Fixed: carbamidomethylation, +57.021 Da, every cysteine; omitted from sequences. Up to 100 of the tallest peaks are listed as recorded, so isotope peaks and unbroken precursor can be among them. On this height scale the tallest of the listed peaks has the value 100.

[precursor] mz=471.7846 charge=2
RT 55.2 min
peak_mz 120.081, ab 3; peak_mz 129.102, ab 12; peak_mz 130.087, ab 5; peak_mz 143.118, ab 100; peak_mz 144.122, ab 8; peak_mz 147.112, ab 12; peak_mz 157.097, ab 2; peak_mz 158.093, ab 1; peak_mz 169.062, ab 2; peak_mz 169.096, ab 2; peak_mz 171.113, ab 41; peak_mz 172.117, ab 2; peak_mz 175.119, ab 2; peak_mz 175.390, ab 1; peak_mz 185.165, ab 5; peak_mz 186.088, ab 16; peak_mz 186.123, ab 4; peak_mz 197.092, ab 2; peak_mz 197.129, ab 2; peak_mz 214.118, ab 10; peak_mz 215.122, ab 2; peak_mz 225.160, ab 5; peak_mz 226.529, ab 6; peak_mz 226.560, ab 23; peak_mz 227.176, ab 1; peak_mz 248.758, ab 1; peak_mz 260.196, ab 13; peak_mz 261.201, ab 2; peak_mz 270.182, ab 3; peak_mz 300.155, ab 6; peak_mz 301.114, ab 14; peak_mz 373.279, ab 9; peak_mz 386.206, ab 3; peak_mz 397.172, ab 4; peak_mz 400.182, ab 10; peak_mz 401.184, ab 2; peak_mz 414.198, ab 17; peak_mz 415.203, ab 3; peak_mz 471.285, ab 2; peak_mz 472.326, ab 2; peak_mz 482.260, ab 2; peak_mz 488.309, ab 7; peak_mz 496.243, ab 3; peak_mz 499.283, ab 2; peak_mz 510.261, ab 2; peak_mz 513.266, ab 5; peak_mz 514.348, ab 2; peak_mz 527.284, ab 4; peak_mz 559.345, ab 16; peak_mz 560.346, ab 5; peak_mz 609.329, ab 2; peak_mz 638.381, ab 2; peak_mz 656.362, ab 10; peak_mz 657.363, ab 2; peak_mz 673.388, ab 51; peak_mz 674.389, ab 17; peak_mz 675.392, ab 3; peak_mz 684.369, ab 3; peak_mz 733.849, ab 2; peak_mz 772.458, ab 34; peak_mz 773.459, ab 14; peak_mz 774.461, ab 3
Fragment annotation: 129.102 = y1-H2O | 130.087 = y1-NH3 | 143.118 = a2 | 144.122 = a2 isotope | 147.112 = y1 | 158.093 = int. NA-CO | 171.113 = b2 | 172.117 = b2 isotope | 186.088 = int. NA | 186.123 = int. VN-CO | 214.118 = int. VN | 215.122 = int. VN isotope | 227.176 = int. LL | 260.196 = y2 | 261.201 = y2 isotope | 270.182 = b3 | 300.155 = int. ADL | 301.114 = int. NAD | 373.279 = y3 | 400.182 = int. VNAD | 401.184 = int. VNAD isotope | 414.198 = int. NADL | 415.203 = int. NADL isotope | 488.309 = y4 | 559.345 = y5 | 560.346 = y5 isotope | 656.362 = y6-NH3 | 657.363 = y6-NH3 isotope | 673.388 = y6 | 674.389 = y6 isotope | 675.392 = y6 2nd isotope | 772.458 = y7 | 773.459 = y7 isotope | 774.461 = y7 2nd isotope
Ranking:
#1 GLVNADLLK, 0.99
PTMs: none; Theoretical neutral mass: 941.5546 Da; Precursor error: +0.1 ppm; Matched intensity: 83%; Backbone bonds with an ion: 7 of 8; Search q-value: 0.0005; Protein match: Formate dehydrogenase (FOMPIDRAFT_1168917, S8F027); Neutral mass: 941.555 Da; Order not fixed by the main ion series: G1-L2

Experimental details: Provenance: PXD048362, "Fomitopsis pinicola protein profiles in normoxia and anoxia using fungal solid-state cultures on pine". Sample organism: Fomitopsis pinicola. Proteolytic enzyme: trypsin. Data were collected on Orbitrap Exploris 480.